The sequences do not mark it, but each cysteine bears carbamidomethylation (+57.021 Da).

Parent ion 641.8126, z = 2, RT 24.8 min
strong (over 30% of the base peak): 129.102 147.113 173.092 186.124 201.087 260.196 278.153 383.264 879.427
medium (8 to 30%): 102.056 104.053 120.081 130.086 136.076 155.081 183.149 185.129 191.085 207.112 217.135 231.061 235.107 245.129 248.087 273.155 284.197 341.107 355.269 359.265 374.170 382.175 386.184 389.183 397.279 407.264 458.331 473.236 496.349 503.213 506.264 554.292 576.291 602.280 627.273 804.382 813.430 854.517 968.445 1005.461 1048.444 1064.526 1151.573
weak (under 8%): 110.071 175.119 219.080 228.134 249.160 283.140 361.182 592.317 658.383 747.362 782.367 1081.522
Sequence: MSGKPFEVEMK
Match probability: 99%
Mods: none; Molecular formula: C56H91N13O17S2; Mass error: +0.7 ppm; Share of listed intensity explained: 39%; Bond coverage: 6 of 10; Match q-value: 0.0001; Protein: Vitellogenin (PSYICH_LOCUS4678, A0A9P0GB72); Location: 101-111; Taxon: Psylliodes chrysocephalus; Measured neutral mass: 1281.611 Da; Order not fixed by the main ion series: G3-K4, P5-E7, V8-E9
Explained peaks: E immonium = 102.056, M immonium = 104.053, F immonium = 120.081, y1-H2O = 129.102, y1-NH3 = 130.086, y1 = 147.113, a2 = 191.085, b2 = 219.080, internal-SGK = 273.155, y2 = 278.153, internal-PFE = 374.170, b4-H2O = 386.184, b7++ = 389.183, internal-PFEV = 473.236, y4 = 506.264, y10++ = 576.291, internal-PFEVE = 602.280, y7 = 879.427, b9 = 1005.461, y10 = 1151.573

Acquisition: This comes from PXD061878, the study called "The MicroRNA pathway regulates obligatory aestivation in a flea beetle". The sample material stems from Psylliodes chrysocephalus. Sample conditions: material: whole body, adult females (pool of 4). enzyme=trypsin. Acquired on Q Exactive with HCD.